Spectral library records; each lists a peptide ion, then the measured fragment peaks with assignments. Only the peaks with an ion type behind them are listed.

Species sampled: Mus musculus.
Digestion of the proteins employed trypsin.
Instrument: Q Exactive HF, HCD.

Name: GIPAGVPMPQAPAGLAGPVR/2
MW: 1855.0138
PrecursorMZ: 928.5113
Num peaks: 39
141.10 6 internal PA-CO
143.12 4 a2
153.10 3 b2-H2O
169.10 14 internal PA
169.13 3 internal VP-CO
175.12 13 y1
197.13 3 internal VP
201.10 6 internal PM-CO
226.12 42 internal PQ
229.10 4 internal PM
254.15 1 internal GVP
297.15 11 internal PQA
325.19 26 internal PAGV
354.21 17 y3-NH3
368.23 4 a5
371.24 47 y3
396.22 9 b5
428.26 3 y4
454.21 2 internal PMPQ
467.30 17 a6
477.28 2 b6-H2O
495.29 10 b6
499.30 2 y5
553.28 3 internal PAGVPM
558.81 2 y12-NH3++
567.32 18 y12++
681.37 3 y14++
837.49 22 y9
843.46 2 y18++
908.53 10 y10
1036.59 3 y11
1116.61 2 y12-NH3
1133.64 31 y12
1264.69 4 y13
1344.70 2 y14-NH3
1361.73 100 y14
1460.78 2 y15
1517.82 3 y16
1588.85 2 y17
Posterior probability: 0.99

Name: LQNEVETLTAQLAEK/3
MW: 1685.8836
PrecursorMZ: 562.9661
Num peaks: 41
129.10 35 y1-H2O
130.09 29 y1-NH3
145.10 20 internal TA-CO
147.11 39 y1
173.09 21 internal TA
185.13 11 internal LA
187.14 26 internal TL-CO
197.13 12 internal TL-H2O
200.10 30 internal AQ
201.09 6 internal AE
201.12 16 internal EV-CO
214.15 9 a2
215.14 17 internal TL
216.10 19 internal NE-CO
225.12 19 b2-NH3
226.08 20 internal NE-H2O
229.12 10 internal EV
242.15 51 b2
243.11 10 internal QN
244.09 44 internal NE
258.14 21 y2-H2O
276.16 21 y2
301.15 22 internal TAQ
313.19 20 internal AQL
343.16 31 internal NEV
347.19 39 y3
356.19 10 b3
372.15 11 internal QNE
414.23 12 internal LTAQ
460.27 40 y4
485.23 34 b4
570.32 12 y5-H2O
571.31 23 y5-NH3
584.30 15 b5
588.33 26 y5
659.37 60 y6
760.42 100 y7
796.38 11 b7-H2O
814.39 11 b7
873.49 13 y8
1085.58 9 y10-H2O
Posterior probability: 0.99

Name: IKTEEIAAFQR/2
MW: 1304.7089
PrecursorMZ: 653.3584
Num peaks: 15
120.08 46 F immonium
158.09 5 y1-NH3
175.12 31 y1
225.16 4 b2-NH3
242.19 20 b2
256.16 9 internal IAA
409.21 4 y7-NH3++
521.28 5 y4
592.32 24 y5
596.82 15 y10++
705.40 24 y6
834.45 23 y7
963.48 26 y8
1046.52 9 y9-H2O
1064.53 100 y9
Posterior probability: 0.99

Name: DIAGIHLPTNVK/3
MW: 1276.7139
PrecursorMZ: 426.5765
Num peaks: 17
129.10 23 y1-H2O
130.09 14 y1-NH3
147.11 18 y1
201.12 100 a2
229.12 9 b2
242.15 2 internal IAG
246.18 3 y2
295.14 2 internal PTN-H2O
308.17 3 internal GIH
313.15 8 internal PTN
360.22 2 y3
379.21 11 internal AGIH
404.74 7 y7++
412.22 4 internal PTNV
525.31 3 y10++
558.32 30 y5
671.40 8 y6
Posterior probability: 0.99